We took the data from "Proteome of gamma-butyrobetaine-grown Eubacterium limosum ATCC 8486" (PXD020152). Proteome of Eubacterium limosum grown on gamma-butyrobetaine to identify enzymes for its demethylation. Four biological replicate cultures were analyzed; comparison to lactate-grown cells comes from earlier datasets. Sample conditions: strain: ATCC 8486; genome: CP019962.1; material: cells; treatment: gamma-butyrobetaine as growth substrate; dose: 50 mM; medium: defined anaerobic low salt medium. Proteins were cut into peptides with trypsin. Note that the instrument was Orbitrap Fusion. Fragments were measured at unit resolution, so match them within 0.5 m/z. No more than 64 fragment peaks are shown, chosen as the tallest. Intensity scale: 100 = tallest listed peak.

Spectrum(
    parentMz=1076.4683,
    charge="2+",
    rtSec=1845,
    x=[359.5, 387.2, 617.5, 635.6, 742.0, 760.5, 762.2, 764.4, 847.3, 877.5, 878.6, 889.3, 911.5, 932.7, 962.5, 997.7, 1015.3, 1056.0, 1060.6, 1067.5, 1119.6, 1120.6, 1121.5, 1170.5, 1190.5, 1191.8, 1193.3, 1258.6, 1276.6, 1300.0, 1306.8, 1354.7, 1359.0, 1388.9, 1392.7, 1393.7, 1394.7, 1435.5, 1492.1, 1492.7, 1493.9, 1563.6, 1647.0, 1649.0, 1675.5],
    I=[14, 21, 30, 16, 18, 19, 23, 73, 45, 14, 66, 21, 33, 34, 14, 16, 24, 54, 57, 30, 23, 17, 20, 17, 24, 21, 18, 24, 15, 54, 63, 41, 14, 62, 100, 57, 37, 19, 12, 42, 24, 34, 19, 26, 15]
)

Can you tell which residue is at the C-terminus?
Lysine, symbol K.

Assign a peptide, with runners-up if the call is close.
DTDEEAVSDAEIIEEEETK
Confidence: confident, 99%

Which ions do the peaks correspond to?
y5 (635.6) | y6 (764.4) | y7 (877.5) | y9 (1119.6) | y10 (1190.5) | y12 (1392.7) | b7 (760.5) | b8 (847.3) | b9 (962.5) | b13 (1388.9) | b10-H2O (1015.3) | p-H2O(2+) (1067.5) | y9+i (1120.6) | y12+i (1393.7)